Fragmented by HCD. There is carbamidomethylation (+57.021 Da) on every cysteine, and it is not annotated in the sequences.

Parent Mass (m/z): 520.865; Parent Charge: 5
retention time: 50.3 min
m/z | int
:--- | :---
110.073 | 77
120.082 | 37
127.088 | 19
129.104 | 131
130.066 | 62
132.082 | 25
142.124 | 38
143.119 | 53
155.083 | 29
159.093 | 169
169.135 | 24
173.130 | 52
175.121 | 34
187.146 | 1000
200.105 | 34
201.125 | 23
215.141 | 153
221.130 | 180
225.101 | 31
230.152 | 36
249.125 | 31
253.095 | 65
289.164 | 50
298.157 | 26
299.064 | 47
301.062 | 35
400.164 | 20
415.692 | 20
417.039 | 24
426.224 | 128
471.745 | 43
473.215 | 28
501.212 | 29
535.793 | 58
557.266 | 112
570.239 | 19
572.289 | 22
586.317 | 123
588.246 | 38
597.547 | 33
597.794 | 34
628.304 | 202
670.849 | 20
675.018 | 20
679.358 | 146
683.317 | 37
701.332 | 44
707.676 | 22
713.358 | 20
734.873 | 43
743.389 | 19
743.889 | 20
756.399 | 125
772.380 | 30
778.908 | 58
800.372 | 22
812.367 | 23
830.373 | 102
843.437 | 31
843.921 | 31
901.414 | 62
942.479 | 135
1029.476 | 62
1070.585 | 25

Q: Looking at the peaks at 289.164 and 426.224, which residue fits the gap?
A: A residue mass of 137.059, that of histidine (H), matches the observed gap of 137.060.

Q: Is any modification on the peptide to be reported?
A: The answer is no.

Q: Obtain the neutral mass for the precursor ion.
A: That works out to 2599.289 Da: (m/z − 1.00728) × 5.

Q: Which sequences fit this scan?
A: TLTFDHSLEAQWTKWKAMHNR (0.99)

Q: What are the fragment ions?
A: 110.07 [imm(H)], 120.08 [imm(F)], 159.09 [imm(W)], 173.13 [int SL-CO], 175.12 [y1], 187.15 [a2], 200.11 [int AQ], 201.13 [int SL], 215.14 [b2], 221.13 [int TF-CO], 225.10 [int HS], 230.15 [int TK], 249.13 [int TF], 253.10 [int DH], 289.16 [y2], 400.16 [int FDH], 426.22 [y3], 471.75 [y7^2], 501.21 [int TFDH], 535.79 [y8^2], 557.27 [y4], 586.32 [y9^2], 628.30 [y5], 670.85 [y10-NH3^2], 675.02 [y16^3], 679.36 [y10^2], 713.36 [y17^3], 734.87 [y11-NH3^2], 743.39 [y11^2], 743.89 [y11^2 iso1], 756.40 [y6], 778.91 [y12^2], 843.44 [y13^2], 942.48 [y7], 1070.59 [y8]